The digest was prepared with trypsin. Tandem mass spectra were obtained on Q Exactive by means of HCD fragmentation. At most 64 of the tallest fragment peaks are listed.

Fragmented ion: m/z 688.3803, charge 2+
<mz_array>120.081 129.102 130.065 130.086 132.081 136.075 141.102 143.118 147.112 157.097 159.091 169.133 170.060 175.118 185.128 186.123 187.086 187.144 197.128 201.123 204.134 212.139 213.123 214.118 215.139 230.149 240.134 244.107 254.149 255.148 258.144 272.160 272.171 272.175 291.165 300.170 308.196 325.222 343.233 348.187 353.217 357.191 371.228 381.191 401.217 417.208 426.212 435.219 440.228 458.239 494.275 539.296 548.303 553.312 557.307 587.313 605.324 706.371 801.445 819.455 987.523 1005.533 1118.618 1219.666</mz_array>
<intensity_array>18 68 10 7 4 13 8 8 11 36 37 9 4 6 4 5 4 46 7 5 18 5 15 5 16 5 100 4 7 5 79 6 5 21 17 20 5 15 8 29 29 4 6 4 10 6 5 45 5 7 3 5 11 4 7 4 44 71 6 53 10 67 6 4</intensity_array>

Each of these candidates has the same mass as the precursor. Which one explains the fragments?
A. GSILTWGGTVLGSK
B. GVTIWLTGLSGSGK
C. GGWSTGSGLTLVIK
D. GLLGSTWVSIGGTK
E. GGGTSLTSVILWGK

It is B, GVTIWLTGLSGSGK.

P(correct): 99%
Fragment matches: 147.112 y1 | 204.134 y2 | 291.165 y3 | 348.187 y4 | 435.219 y5 | 548.303 y6 | 605.324 y7 | 706.371 y8 | 819.455 y9 | 1005.533 y10 | 1118.618 y11 | 1219.666 y12 | 157.097 b2 | 258.144 b3 | 371.228 b4 | 557.307 b5 | 130.086 y1-NH3 | 186.123 y2-H2O | 417.208 y5-H2O | 587.313 y7-H2O | 801.445 y9-H2O | 987.523 y10-H2O | 240.134 b3-H2O | 353.217 b4-H2O | 539.296 b5-H2O | 129.102 a2 | 230.149 a3 | 343.233 a4 | 187.144 internal TI-CO | 197.128 internal TI-H2O | 201.123 internal VT | 215.139 internal TI | 254.149 internal LTG-H2O | 272.160 internal LTG | 272.175 internal IW-CO | 300.170 internal IW | 401.217 internal TIW | 458.239 internal WLTG | 159.091 imm(W)